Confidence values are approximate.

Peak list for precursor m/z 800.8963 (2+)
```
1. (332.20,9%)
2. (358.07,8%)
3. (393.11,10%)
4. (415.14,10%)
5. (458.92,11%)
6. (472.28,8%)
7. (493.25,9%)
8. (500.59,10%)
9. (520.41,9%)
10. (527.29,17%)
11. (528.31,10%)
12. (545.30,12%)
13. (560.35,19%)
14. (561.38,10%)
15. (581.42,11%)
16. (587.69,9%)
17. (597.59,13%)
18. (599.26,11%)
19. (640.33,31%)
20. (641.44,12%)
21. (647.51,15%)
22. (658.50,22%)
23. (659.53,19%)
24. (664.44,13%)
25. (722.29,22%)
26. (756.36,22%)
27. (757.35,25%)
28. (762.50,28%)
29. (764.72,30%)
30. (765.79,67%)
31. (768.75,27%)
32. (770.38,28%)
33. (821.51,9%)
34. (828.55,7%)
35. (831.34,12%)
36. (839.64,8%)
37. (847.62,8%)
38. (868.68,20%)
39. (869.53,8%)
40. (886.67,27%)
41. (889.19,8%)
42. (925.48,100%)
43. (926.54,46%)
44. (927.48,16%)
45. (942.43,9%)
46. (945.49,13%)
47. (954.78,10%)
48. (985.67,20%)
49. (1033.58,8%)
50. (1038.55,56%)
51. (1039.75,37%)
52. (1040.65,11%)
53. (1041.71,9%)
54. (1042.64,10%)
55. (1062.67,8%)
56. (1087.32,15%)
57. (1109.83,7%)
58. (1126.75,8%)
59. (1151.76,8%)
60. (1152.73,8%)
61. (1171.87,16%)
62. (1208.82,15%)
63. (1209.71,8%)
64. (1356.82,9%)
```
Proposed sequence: STGFGLIYDTVDNAK
Confidence in the match: 0.99
Mods: none | Molecular formula: C71H109N17O25 | Precursor error: -0.0 ppm | Neutral mass: 1599.778 Da | Order taken from the database: S1-F4, T10-D12, N13-K15
Annotation: 332.20 -> y3, 393.11 -> b4, 545.30 -> b6-H2O, 647.51 -> y6, 658.50 -> b7-H2O, 762.50 -> y7, 821.51 -> b8-H2O, 839.64 -> b8, 925.48 -> y8, 926.54 -> y8 isotope, 1038.55 -> y9, 1039.75 -> y9 isotope, 1126.75 -> a11, 1151.76 -> y10, 1208.82 -> y11, 1209.71 -> y11 isotope

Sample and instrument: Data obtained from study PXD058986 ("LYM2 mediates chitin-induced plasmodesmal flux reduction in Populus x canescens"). Organism(s): Populus tremula x Populus alba. Recorded for this sample: strain: INRA 717-1B4; material: leaf; extract: chitin bead affinity pull-down, SDS-PAGE gel slice in-gel tryptic digest. Proteolysis: trypsin. The instrument used was LTQ Orbitrap Velos. Fragments were measured at unit resolution, so match them within 0.5 m/z.